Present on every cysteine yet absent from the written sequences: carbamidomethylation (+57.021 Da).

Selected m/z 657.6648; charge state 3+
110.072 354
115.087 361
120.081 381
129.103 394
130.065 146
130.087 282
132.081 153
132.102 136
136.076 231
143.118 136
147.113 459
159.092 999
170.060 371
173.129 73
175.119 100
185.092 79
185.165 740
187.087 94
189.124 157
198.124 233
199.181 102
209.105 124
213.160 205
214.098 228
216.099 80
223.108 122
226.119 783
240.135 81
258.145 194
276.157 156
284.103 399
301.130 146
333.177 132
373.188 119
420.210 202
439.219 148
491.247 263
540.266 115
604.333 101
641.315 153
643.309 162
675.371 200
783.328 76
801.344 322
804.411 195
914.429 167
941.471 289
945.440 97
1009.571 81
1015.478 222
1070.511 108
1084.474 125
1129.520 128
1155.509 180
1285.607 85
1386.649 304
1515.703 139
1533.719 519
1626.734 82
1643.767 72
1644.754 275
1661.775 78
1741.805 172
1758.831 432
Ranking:
* IVPQFTSQEHEAIASGEK: near certain, 99%
Modifications: none | Chemical formula: C86H135N23O30 | Monoisotopic mass: 1969.9745 Da | Share of listed intensity explained: 57% | Cleavages seen: 15 of 17 | Organism: Spodoptera frugiperda | Precursor neutral mass: 1969.973 Da | Order taken from the database: I1-V2, S7-Q8
What each peak is: 110.072 -> immonium H | 120.081 -> immonium F | 129.103 -> y1-H2O+ | 130.087 -> y1-NH3+ | 147.113 -> y1+ | 185.165 -> a2+ | 198.124 -> int PQ-CO | 213.160 -> b2+ | 216.099 -> int SQ | 226.119 -> int PQ | 258.145 -> y2-H2O+ | 276.157 -> y2+ | 333.177 -> y3+ | 373.188 -> int PQF | 420.210 -> y4+ | 491.247 -> y5+ | 604.333 -> y6+ | 643.309 -> y12++ | 675.371 -> y7+ | 804.411 -> y8+ | 941.471 -> y9+ | 1070.511 -> y10+ | 1285.607 -> y12+ | 1386.649 -> y13+ | 1515.703 -> y14-H2O+ | 1533.719 -> y14+ | 1643.767 -> y15-H2O+ | 1644.754 -> y15-NH3+ | 1661.775 -> y15+ | 1741.805 -> y16-NH3+ | 1758.831 -> y16+

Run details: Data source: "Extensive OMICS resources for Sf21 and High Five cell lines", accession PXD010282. The study's record names Spodoptera frugiperda and Trichoplusia ni. Recorded for this sample: strain: Sf21; material: cells; extract: tryptic peptides, high pH reversed-phase prefractionated; method: MaxQuant Andromeda peak list, HCD FTMS. Enzymatic digestion was performed using trypsin. Multiply charged fragments may be listed at their singly charged m/z, since the data were charge-deconvoluted.